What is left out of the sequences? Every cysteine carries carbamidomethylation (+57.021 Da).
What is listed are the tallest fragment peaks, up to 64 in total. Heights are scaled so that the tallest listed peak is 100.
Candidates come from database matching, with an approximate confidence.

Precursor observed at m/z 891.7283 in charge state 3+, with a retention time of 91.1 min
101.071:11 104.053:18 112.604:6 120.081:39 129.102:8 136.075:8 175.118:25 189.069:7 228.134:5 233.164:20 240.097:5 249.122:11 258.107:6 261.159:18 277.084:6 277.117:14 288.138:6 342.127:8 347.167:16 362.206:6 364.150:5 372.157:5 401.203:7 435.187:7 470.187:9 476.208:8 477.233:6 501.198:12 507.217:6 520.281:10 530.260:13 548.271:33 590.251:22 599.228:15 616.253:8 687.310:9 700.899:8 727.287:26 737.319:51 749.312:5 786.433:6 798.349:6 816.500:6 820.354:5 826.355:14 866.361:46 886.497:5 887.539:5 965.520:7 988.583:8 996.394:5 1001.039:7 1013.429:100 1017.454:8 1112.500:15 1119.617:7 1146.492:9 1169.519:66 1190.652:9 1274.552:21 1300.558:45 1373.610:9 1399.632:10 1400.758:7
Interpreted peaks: 175.12 = y1 +R | 347.17 = y3 +GD | 476.21 = y4 +E | 590.25 = y5 +N | 737.32 = y6 +F | 866.36 = y7 +E | 1013.43 = y8 +F | 507.22 = y8++ | 1112.50 = y9 +V | 1169.52 = y10 +G | 1300.56 = y11 +M | 1399.63 = y12 +V | 261.16 = b2 +LF | 362.21 = b3 +T | 477.23 = b4 +D | 548.27 = b5 +A | 1017.45 = b9 | 1146.49 = b10 +E | 1274.55 = b11 +Q | 1373.61 = b12 +V | 996.39 = y8-NH3 | 820.35 = y14-NH3++ | 530.26 = b5-H2O | 233.16 = a2 | 189.07 = int MG | 228.13 = int QV | 240.10 = int QE-H2O | 249.12 = int FT | 258.11 = int QE | 277.12 = int FE | 288.14 = int VMG | 342.13 = int PED | 364.15 = int FTD | 435.19 = int FTDA | 470.19 = int PEDQ | 599.23 = int PEDQE | 727.29 = int PEDQEQ | 101.07 = Q immonium | 104.05 = M immonium | 120.08 = F immonium
First choice: LFTDAPEDQEQVMGVFEFNEGDR (prob. 99%)
Formula: C116H169N29O42S
Calculated mass: 2672.1701 Da
Precursor error: -2.6 ppm
Share of listed intensity explained: 81%
Cleavages seen: 17 of 22
Stretches of unproven order: L1-F2, P6-Q9, G21-D22

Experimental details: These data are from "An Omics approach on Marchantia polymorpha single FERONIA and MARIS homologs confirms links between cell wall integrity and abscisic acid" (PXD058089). In terms of species, the sample is from Marchantia polymorpha. Protease for the digest: trypsin. Fragmentation by HCD; spectra measured on Q Exactive Plus.